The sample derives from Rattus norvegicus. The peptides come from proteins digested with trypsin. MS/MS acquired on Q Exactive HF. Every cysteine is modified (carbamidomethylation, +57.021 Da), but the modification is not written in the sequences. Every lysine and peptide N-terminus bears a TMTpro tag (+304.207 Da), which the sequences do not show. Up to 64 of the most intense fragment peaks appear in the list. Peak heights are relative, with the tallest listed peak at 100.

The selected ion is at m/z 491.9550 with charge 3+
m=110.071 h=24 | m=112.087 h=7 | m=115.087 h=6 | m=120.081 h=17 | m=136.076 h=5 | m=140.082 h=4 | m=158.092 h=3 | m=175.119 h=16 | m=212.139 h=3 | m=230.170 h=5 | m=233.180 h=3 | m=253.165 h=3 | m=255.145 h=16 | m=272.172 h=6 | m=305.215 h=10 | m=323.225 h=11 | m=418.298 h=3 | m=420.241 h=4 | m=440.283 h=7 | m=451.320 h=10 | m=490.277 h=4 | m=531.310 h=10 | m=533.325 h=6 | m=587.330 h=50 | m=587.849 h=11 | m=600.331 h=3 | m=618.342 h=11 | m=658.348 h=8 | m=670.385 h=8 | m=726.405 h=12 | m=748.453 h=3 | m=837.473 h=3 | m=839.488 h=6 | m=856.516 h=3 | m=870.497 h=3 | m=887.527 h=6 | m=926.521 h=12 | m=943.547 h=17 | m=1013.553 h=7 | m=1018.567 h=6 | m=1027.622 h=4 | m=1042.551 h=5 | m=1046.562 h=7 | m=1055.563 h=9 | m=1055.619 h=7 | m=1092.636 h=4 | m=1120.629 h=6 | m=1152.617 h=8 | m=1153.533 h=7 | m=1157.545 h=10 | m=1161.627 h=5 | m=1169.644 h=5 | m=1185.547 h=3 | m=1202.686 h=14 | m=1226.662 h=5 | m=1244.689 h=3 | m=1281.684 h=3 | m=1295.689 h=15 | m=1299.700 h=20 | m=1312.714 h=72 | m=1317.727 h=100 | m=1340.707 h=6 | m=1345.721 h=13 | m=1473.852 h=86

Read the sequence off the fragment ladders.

Precursor m/z 491.9550 at 3+ works out to 1472.843 Da neutral mass.

The y series is read from the C-terminus and starts from water plus a proton (19.018):
y1 175.119: +156.101 = R
y2 272.172: +97.053 = P
y4 490.277: +218.105 = a gap, perhaps A + F
y5 587.330: +97.053 = P
y7 856.516: +269.186 = a gap, perhaps L/I + R
y8 943.547: +87.031 = S
Gap from the last y ion to MH+: 530.30 = a gap, perhaps E + P, after taking off the terminal +304.21

In the b series, reading runs from the N-terminus and begins at a proton (1.007):
b2 531.310: +530.303 = a gap, perhaps E + P, after taking off the terminal +304.21
b3 618.342: +87.032 = S
b5 887.527: +269.185 = a gap, perhaps L/I + R
b7 1055.619: +168.092 = a gap, perhaps A + P
b8 1202.686: +147.067 = F
The whole peptide (MH+ - H2O) lies 253.15 above the last b ion, matching a gap, perhaps P + R

Across the two ladders, b 1055.619 to the complement of y 490.277: 71.04 = A

The steps fix [530.303 Da]S[269.185 Da]PAFPR, where a mass stands for residues that they leave open.

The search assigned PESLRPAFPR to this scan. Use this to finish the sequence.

[TMTpro]-PE weighs 530.303, for the gap of 530.303.
LR weighs 269.185, for the gap of 269.185.
Its calculated mass is 1472.842 Da, and the precursor gives 1472.843.

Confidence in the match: 99%
Peak assignments:
- precursor, 1473.852
- y5, 587.330
- y8, 943.547
- imm. F, 120.081
- y2-NH3, 255.145
- y1, 175.119
- b8, 1202.686
- y8-NH3, 926.521
- y6-NH3, 726.405
- b3, 618.342
- whole tag, 305.215
- b2, 531.310
- y9-NH3, 1055.563
- imm. R-NH3, 112.087
- b7, 1055.619
- b5, 887.527
- y2, 272.172
- y7-NH3, 839.488
- y4, 490.277
- a7, 1027.622
- b3-H2O, 600.331
- b5-NH3, 870.497
- y1-NH3, 158.092
- y7, 856.516